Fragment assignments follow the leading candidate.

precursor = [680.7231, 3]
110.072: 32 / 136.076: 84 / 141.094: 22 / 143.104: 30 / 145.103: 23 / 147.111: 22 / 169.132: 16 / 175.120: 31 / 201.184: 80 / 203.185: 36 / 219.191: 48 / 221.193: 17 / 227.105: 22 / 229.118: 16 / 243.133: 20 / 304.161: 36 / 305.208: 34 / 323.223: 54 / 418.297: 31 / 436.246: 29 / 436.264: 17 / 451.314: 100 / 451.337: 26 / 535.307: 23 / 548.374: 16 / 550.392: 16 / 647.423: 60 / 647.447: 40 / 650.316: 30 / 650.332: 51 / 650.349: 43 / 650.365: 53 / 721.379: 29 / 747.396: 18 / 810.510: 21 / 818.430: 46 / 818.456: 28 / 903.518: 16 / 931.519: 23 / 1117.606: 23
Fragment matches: 451.31 [y1+], 550.39 [y2+], 647.45 [y3+], 810.51 [y4+], 436.25 [b1+], 650.35 [b3+], 747.40 [b4+], 818.43 [b5+], 931.52 [b6+], 1117.61 [b8+], 136.08 [imm. Y]
Peptide call: (itraq8)-MVDPALEGLYPVK(itraq8)
Probability correct: 99%
Alternative assignments: none found
Modifications: an iTRAQ 8-plex tag on the N-terminus and an iTRAQ 8-plex tag on K13
Formula: C80[13C]14H154N20[15N]2O25S
Precursor mass error: -5.5 ppm
Intensity explained: 33%
Bond coverage: 10 of 12
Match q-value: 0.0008
Observed mass: 2039.147 Da
Order taken from the database: V2-D3, E7-G8

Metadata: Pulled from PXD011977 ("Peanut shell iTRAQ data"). Species of origin: Arachis hypogaea. The peptides result from digestion with trypsin. Spectrometer: TripleTOF 5600.